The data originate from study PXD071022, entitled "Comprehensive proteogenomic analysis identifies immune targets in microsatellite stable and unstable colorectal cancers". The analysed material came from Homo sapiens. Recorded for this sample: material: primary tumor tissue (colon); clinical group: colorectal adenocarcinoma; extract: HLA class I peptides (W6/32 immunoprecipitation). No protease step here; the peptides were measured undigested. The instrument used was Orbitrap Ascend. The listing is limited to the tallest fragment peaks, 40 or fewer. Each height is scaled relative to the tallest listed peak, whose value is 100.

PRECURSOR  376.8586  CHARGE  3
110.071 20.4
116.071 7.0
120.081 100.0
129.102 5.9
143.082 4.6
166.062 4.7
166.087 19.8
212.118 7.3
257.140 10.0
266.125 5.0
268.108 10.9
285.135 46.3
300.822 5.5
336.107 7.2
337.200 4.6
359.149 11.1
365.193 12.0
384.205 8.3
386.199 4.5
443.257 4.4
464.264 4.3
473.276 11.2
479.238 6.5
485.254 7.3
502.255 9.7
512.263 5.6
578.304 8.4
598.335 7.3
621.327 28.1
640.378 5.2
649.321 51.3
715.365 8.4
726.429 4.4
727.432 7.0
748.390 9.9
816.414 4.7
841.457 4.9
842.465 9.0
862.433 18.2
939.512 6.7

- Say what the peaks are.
  y1 +F at 166.09, b2 +FH at 285.14, b3 +V at 384.21, b5 +GA at 512.26, b6 +H at 649.32, b7 +V at 748.39, b8 +N at 862.43, a2 at 257.14, a6 at 621.33, internal-GAH at 266.13, internal-HVGA at 365.19, immonium H at 110.07, immonium F at 120.08

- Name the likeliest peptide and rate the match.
  1. FHVGAHVNTF 99%

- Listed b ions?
  b2, b3, b5, b6, b7 and b8.

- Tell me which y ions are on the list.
  y1.

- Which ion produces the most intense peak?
  At m/z 120.081 the ion is immonium F, which denotes the immonium ion of phenylalanine.

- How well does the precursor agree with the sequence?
  The computed m/z is 376.8577; the error is therefore +2.4 ppm.